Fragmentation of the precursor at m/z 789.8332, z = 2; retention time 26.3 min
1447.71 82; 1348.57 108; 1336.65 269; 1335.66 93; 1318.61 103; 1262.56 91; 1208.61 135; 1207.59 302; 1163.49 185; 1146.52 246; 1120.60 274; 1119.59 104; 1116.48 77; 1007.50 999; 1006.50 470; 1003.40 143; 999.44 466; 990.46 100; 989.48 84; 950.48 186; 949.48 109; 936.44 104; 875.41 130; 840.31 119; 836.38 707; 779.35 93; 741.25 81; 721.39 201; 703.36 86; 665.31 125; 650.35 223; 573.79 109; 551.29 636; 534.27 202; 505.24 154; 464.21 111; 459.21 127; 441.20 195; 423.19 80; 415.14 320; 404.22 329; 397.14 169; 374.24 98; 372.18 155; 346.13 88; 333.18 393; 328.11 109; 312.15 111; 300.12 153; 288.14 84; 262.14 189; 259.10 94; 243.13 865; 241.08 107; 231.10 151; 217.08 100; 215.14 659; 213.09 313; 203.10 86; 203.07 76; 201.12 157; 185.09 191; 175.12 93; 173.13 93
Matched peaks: 374.24 -> y3 +NLK, 534.27 -> y4 +C[Carbamidomethyl], 665.31 -> y5 +M, 779.35 -> y6 +N, 836.38 -> y7 +G, 999.44 -> y8 +Y, 1146.52 -> y9 +F, 1348.57 -> y11 +SD, 231.10 -> b2 +ET, 213.09 -> b2-H2O, 300.12 -> b3-H2O, 415.14 -> b4-H2O, 203.10 -> a2
Leading candidate: ETSDFYGNMC[Carbamidomethyl]NLK (0.99)
Chemical formula: C66H99N17O24S2
Mass error: +1.8 ppm
Explained intensity: 23%
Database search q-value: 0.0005
Precursor neutral mass: 1577.652 Da
Probable co-eluting peptide: IEESLGNNAVFAGEK (2+, m/z 789.40): 243.13 -> b2, 333.18 -> y3, 372.18 -> b3, 404.22 -> y4, 459.21 -> b4, 551.29 -> y5, 650.35 -> y6, 721.39 -> y7, 949.48 -> y9, 1006.50 -> y10, 1119.59 -> y11, 1335.66 -> y13

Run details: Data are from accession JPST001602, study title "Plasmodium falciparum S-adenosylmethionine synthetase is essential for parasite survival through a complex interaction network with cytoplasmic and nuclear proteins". The digest was prepared with trypsin. Fragmentation used: HCD.